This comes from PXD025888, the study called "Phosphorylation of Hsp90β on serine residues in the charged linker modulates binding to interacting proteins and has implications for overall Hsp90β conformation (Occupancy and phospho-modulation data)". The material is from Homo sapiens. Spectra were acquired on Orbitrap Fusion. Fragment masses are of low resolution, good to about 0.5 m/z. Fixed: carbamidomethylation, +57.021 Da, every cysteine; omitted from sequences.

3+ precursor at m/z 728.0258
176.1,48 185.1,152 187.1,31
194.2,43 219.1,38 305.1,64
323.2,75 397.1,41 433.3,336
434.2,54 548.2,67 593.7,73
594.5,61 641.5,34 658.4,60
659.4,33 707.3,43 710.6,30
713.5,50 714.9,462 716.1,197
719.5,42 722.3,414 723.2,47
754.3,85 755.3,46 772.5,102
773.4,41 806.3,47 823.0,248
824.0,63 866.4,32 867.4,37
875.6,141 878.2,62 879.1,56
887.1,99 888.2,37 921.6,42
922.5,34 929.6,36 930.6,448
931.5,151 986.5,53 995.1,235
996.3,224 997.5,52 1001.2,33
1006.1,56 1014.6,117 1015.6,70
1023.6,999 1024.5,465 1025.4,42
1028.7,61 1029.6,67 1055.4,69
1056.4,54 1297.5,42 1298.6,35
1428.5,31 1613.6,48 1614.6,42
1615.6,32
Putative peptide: K[Label:13C(6)15N(2)]GESQTDIEITR[Label:13C(6)15N(4)]EEDFTR[Label:13C(6)15N(4)]
P(correct): 99%
Monoisotopic mass: 2181.0544 Da; Error: +0.5 ppm; Cleavages seen: 13 of 17; Source protein: T-complex protein 1 subunit gamma (CCT3, P49368); Protein positions: 249-266; Organism: Homo sapiens; Stretches of unproven order: I10-R12, F16-T17
Interpreted peaks:
185.1 y1
433.3 y3
548.2 y4
806.3 y6
593.7 y9 2+
658.4 y10 2+
714.9 y11 2+
772.5 y12 2+
823.0 y13 2+
887.1 y14 2+
930.6 y15 2+
995.1 y16 2+
1023.6 y17 2+
194.2 b2
323.2 b3
754.3 b7
867.4 b8
875.6 b15 2+
1055.4 y8-H2O
1014.6 y17-H2O 2+
176.1 b2-H2O
305.1 b3-H2O
866.4 b15-H2O 2+
722.3 prec-H2O 3+
755.3 b7 iso1